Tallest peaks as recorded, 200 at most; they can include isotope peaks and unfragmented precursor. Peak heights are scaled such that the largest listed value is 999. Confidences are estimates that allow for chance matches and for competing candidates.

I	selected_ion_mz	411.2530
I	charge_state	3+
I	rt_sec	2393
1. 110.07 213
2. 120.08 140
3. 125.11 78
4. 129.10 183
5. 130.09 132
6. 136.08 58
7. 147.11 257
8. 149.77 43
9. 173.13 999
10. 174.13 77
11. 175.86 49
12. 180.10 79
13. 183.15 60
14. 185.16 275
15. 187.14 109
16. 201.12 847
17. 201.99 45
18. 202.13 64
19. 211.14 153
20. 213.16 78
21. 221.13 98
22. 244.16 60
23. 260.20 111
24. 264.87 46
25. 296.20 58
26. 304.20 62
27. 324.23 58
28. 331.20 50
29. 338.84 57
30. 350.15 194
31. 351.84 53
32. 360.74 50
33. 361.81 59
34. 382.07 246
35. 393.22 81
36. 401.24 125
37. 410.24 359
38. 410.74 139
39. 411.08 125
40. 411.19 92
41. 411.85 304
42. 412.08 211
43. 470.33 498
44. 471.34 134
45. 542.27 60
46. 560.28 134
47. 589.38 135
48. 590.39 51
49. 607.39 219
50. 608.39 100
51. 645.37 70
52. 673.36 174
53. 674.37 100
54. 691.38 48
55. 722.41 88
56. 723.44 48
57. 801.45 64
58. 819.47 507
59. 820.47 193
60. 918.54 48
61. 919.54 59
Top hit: LSIVPDHPLLK
Confidence: almost certain, 99%
Chemical formula: C58H98N14O15
Calculated mass: 1230.7336 Da
Stretches of unproven order: L1-S2
What each peak is: immonium H (110.07), y1-H2O+ (129.10), y1-NH3+ (130.09), y1+ (147.11), a2+ (173.13), a2+ M+1 (174.13), int. PL-CO (183.15), int. IV-CO (185.16), y3++ (187.14), b2+ (201.12), b2+ M+1 (202.13), int. PL (211.14), int. IV (213.16), y2+ (260.20), b3-H2O+ (296.20), y5++ (304.20), int. PLL (324.23), int. PDH (350.15), y7-H2O++ (401.24), y4+ (470.33), y4+ M+1 (471.34), int. PDHPL (560.28), y5+ (607.39), y5+ M+1 (608.39), int. PDHPLL (673.36), y6+ (722.41), y7-H2O+ (801.45), y7+ (819.47), y7+ M+1 (820.47), y8+ (918.54)

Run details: Digestion enzyme: trypsin. MS instrument: Q Exactive | fragmentation: HCD.